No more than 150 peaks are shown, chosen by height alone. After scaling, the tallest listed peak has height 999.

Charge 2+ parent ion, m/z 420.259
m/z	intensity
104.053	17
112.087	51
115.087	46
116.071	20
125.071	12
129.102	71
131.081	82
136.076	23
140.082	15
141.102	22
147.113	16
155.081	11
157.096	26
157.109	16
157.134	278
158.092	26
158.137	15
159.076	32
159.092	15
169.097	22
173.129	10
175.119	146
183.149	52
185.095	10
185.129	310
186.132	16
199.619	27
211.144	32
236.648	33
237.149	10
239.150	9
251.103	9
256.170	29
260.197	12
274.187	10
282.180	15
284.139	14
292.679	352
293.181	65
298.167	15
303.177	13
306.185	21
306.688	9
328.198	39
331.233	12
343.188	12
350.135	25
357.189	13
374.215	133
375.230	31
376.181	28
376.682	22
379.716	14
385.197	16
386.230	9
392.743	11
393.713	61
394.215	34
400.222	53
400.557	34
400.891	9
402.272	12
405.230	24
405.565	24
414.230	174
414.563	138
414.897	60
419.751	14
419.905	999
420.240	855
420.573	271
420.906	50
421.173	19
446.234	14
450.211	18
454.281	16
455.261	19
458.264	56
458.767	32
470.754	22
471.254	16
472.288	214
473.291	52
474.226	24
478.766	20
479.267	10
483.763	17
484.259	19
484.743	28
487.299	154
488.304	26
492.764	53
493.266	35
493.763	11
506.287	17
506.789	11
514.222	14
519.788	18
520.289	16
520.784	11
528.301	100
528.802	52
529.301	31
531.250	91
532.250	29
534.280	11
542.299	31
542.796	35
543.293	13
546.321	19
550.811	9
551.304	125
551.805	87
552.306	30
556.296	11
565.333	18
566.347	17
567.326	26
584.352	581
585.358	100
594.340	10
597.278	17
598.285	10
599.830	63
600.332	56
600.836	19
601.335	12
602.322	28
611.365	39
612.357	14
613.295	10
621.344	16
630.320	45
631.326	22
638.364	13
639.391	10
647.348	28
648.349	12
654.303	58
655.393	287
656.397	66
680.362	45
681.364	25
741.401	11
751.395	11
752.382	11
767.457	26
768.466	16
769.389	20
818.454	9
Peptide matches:
1. ALAPLAQR (confidence 0.99)
Calculated monoisotopic mass: 838.5025 Da
Explained intensity: 33%
Bond coverage: 6 of 7
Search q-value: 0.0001
Neutral mass: 838.503 Da
Order not shown by the fragments: A1-L2
Marked peaks: imm(R-NH3) at 112.087, int. AP-CO at 141.102, y_1-H2O at 157.109, a_2 at 157.134, y_1-NH3 at 158.092, a_2 isotope at 158.137, int. AP at 169.097, y_1 at 175.119, int. PL-CO at 183.149, b_2 at 185.129, b_2 isotope at 186.132, int. PL at 211.144, int. LAP at 282.180, y_5 2+ at 292.679, y_5 2+ isotope at 293.181, y_2 at 303.177, y_6 2+ at 328.198, y_3-NH3 at 357.189, y_3 at 374.215, y_4 at 487.299, y_4 isotope at 488.304, y_5-NH3 at 567.326, y_5 at 584.352, y_5 isotope at 585.358, y_6-NH3 at 638.364, y_6 at 655.393, y_6 isotope at 656.397

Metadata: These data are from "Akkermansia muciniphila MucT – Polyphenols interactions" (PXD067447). The sample was obtained from Akkermansia muciniphila ATCC BAA-835. Sample details: strain: MucT (ATCC BAA-835); material: cells; medium: basal medium; treatment: vehicle control; time: 12 h. Proteins were subjected to digestion with trypsin. Instrument: Orbitrap Exploris 480; fragmentation: HCD.